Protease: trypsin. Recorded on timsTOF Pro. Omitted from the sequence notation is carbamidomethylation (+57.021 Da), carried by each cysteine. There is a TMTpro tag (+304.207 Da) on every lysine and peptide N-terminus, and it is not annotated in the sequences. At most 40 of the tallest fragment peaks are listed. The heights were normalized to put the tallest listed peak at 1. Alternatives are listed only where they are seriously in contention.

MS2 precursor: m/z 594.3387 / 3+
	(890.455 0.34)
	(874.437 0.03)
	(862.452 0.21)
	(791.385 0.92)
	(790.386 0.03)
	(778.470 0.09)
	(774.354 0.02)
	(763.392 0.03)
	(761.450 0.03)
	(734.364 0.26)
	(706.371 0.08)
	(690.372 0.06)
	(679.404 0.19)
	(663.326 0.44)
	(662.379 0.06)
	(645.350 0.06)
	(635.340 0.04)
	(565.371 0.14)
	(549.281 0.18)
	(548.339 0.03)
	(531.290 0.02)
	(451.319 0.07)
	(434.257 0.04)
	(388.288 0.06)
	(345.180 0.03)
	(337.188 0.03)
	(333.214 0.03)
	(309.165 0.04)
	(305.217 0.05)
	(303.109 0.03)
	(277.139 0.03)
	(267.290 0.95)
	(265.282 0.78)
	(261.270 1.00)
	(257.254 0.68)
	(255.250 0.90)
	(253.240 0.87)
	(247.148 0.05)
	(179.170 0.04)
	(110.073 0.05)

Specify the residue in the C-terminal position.
Lysine, K.

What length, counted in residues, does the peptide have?
The peptide is 11 residues long.

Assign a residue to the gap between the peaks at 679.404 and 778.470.
The gap amounts to 99.066; the matching residue is valine (V) at residue mass 99.068.

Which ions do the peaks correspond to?
b5 = 791.39 | b3 = 663.33 | b6 = 890.46 | b4 = 734.36 | a6 = 862.45 | y3 = 679.40 | b2 = 549.28 | y4 = 778.47 | a4 = 706.37 | y1 = 451.32 | y3-NH3 = 662.38 | b1 = 434.26 | y2-NH3 = 548.34 | a5 = 763.39 | y4-NH3 = 761.45 | b5-NH3 = 774.35

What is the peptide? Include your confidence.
{"EDNAGVIVNNK": "firm, 99%"}

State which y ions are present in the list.
y1, y3 and y4.

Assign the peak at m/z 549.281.
Ion: b2. m/z: 549.281. Corresponds to the first 2 residues (ED), charge 1+.

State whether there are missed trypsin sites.
None.

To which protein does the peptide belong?
Large ribosomal subunit protein uL14 (H671_7g18546, A0A061I021), residues 257 to 267; number of other genes with the same peptide: 5.